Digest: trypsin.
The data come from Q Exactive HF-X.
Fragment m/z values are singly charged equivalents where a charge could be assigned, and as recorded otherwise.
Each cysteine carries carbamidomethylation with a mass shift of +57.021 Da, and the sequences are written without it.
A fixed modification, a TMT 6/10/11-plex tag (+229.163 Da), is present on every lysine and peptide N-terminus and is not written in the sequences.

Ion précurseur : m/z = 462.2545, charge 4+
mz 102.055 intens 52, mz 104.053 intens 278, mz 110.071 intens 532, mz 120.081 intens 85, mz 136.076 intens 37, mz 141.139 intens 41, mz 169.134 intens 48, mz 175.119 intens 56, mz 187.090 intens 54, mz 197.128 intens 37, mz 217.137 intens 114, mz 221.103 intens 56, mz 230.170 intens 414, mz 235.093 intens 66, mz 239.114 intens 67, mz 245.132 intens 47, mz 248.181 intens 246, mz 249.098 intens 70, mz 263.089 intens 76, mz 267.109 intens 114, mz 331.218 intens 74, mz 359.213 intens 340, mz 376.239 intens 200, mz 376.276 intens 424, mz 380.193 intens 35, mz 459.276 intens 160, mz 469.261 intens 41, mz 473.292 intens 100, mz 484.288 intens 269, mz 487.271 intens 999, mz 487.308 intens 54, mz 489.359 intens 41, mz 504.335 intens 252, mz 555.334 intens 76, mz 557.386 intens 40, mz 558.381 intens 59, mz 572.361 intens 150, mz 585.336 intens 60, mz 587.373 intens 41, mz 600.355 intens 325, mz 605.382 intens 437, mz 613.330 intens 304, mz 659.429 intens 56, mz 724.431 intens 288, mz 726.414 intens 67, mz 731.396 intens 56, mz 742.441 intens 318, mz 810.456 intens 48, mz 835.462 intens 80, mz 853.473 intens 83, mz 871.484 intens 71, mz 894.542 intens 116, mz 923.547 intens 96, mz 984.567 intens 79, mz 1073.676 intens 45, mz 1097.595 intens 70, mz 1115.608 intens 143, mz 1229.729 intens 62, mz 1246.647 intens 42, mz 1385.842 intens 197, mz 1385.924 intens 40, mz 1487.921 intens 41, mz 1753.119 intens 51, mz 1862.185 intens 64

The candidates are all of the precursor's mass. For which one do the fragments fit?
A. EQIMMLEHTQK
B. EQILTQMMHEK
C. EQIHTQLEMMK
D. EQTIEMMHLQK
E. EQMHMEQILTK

Candidate A: EQIMMLEHTQK. Ion types: b and y; matched: 12 for A, 5 for B, 5 for C, 4 for D and 3 for E.

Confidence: 99%
Explained peaks: 102.055 [immonium E]; 104.053 [immonium M]; 110.071 [immonium H]; 217.137 [int. IM-CO]; 221.103 [int. HT-H2O]; 230.170 [intact tag]; 235.093 [int. MM-CO]; 239.114 [int. HT]; 245.132 [int. IM]; 249.098 [int. EH-H2O]; 263.089 [int. MM]; 267.109 [int. EH]; 331.218 [a1]; 359.213 [b1]; 376.276 [y1]; 380.193 [int. LEH]; 459.276 [a2]; 469.261 [b2-H2O]; 487.271 [b2]; 487.308 [y2-NH3]; 504.335 [y2]; 572.361 [a3]; 587.373 [y3-H2O]; 600.355 [b3]; 605.382 [y3]; 724.431 [y4-H2O]; 731.396 [b4]; 742.441 [y4]; 853.473 [y5-H2O]; 871.484 [y5]; 984.567 [y6]; 1097.595 [y7-H2O]; 1115.608 [y7]; 1246.647 [y8]